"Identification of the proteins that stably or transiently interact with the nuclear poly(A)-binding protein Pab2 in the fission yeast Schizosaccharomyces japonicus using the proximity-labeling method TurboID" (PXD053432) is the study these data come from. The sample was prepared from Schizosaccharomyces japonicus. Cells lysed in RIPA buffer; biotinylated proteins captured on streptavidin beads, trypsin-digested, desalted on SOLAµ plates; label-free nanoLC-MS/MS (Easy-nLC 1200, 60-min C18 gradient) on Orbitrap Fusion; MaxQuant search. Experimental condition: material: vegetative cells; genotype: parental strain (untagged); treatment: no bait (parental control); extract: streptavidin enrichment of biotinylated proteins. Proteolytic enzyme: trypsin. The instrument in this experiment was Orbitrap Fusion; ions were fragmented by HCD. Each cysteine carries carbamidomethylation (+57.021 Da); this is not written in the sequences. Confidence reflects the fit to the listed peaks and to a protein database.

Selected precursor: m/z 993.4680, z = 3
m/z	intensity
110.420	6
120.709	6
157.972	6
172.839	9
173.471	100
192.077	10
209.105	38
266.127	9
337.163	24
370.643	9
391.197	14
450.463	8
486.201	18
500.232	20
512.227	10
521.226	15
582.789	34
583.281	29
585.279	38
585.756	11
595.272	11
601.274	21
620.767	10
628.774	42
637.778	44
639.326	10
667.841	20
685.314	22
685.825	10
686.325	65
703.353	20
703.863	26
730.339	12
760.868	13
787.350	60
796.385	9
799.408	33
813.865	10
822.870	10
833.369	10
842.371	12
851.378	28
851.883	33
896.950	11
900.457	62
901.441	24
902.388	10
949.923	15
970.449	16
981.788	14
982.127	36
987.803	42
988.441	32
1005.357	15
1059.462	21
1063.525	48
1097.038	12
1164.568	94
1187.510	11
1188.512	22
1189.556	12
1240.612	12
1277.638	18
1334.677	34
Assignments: 391.197 -> y3 | 585.279 -> y5 | 686.325 -> y6 | 799.408 -> y7 | 900.457 -> y8 | 1063.525 -> y9 | 1164.568 -> y10 | 582.789 -> y10^2 | 1277.638 -> y11 | 639.326 -> y11^2 | 1334.677 -> y12 | 667.841 -> y12^2 | 703.353 -> y13^2 | 760.868 -> y14^2 | 796.385 -> y15^2 | 1189.556 -> y23^2 | 209.105 -> b2 | 266.127 -> b3 | 337.163 -> b4 | 500.232 -> b5 | 601.274 -> b6 | 787.350 -> b8 | 1059.462 -> b11 | 1187.510 -> b12 | 637.778 -> b13^2 | 822.870 -> b17^2 | 851.378 -> b18^2 | 486.201 -> b10-17^2 | 521.226 -> b11-18^2 | 585.756 -> b12-17^2 | 628.774 -> b13-18^2 | 685.314 -> b14-18^2 | 813.865 -> b17-18^2 | 842.371 -> b18-18^2 | 949.923 -> b20-17^2 | 987.803 -> precursor-17^3 | 851.883 -> b18^2 isotope
Candidate: AHGAYTGENSAQSLADAGITYTLTGHSER (0.99)
Modified residues: none
Formula: C125H192N38O47
From protein: Triosephosphate isomerase (tpi1, B6K664)
Protein positions: 70-98
Protein's organism: Schizosaccharomyces japonicus
Measured neutral mass: 2977.382 Da
Residues the ladder does not order: A1-H2, G7-E8, N9-A11, G25-H26, S27-R29